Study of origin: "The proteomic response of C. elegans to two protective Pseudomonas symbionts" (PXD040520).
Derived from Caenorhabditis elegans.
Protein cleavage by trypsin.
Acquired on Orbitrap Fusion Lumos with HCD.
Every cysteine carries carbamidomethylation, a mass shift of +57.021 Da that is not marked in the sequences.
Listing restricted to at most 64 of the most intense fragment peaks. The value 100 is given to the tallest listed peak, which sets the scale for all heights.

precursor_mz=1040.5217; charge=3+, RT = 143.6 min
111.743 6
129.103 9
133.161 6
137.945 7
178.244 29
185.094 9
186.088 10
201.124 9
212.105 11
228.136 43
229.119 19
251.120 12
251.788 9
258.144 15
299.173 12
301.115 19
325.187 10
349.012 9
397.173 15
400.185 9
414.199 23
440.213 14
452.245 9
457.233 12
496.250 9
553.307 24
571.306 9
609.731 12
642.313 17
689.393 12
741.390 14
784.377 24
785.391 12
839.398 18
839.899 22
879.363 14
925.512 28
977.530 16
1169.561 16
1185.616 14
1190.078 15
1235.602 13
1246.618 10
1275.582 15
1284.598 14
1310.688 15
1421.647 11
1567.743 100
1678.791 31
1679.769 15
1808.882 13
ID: LNADVEVIDLQTIQPWDEDHVVESVQK
Certainty: 90%
Alternative assignments: none
Mods: none | Calculated monoisotopic mass: 3118.5459 Da | Matched intensity: 63% | Organism: Caenorhabditis elegans | Precursor neutral mass: 3118.543 Da | Order not shown by the fragments: L1-N2, V5-E6, I8-T12, I13-Q14, P15-W16, E18-D19, H20-V21, V22-K27
What each peak is: y6 at 689.393; y8 at 925.512; y10 at 1169.561; y11 at 1284.598; y13 at 1567.743; y13 2+ at 784.377; y15 at 1808.882; y20 2+ at 1190.078; b2 at 228.136; b3 at 299.173; b4 at 414.199; b6 at 642.313; b7 at 741.390; y1-H2O at 129.103; y2-NH3 at 258.144; y14-NH3 at 1678.791; y14-H2O 2+ at 839.398; y14-NH3 2+ at 839.899; b4-NH3 at 397.173; b5-NH3 at 496.250; internal NA at 186.088; internal VE-CO at 201.124; internal VE at 229.119; internal NAD at 301.115; internal NADV at 400.185; internal EVID at 457.233